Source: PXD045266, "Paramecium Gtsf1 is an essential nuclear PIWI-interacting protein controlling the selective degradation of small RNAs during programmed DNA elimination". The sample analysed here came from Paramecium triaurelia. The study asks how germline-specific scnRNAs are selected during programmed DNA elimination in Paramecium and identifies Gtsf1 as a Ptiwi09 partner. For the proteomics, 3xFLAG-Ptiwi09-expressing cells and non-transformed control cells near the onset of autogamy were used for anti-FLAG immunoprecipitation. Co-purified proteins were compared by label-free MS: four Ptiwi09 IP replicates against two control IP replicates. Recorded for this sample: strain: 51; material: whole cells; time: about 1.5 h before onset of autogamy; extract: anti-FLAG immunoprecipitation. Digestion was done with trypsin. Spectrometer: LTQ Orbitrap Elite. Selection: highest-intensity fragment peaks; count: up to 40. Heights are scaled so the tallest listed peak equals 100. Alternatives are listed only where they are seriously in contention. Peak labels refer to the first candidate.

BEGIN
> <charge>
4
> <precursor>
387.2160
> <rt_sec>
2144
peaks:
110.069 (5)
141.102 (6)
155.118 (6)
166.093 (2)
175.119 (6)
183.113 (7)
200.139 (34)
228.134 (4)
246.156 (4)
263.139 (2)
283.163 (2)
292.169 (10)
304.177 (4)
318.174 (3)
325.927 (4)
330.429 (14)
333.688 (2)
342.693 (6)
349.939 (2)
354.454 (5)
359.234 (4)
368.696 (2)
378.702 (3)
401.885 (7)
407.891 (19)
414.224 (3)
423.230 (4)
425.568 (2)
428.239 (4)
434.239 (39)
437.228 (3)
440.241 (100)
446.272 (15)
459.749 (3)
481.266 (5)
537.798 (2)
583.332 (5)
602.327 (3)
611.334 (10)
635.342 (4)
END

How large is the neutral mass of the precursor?
Computed: 1544.835 Da. Method: (m/z − 1.00728) × 4.

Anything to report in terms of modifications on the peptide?
The answer is no.

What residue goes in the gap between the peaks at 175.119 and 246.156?
Spacing 71.037 -> alanine (A), residue mass 71.037.

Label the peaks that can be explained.
175.119 y1, 246.156 y2, 446.272 y4, 583.332 y5, 292.169 y5²⁺, 342.693 y6²⁺, 459.749 y8²⁺, 537.798 y9²⁺, 611.334 y10²⁺, 407.891 y10³⁺, 440.241 y11³⁺, 228.134 b2, 434.239 b11³⁺, 283.163 y5-H2O²⁺, 333.688 y6-H2O²⁺, 602.327 y10-H2O²⁺, 200.139 a2, 304.177 int. FR, 635.342 int. PFRPH, 110.069 imm H

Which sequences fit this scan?
NLPFRPHTHSIAR
Reliability: 99%

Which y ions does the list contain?
y1, y2, y4, y5, y6, y8, y9, y10 and y11.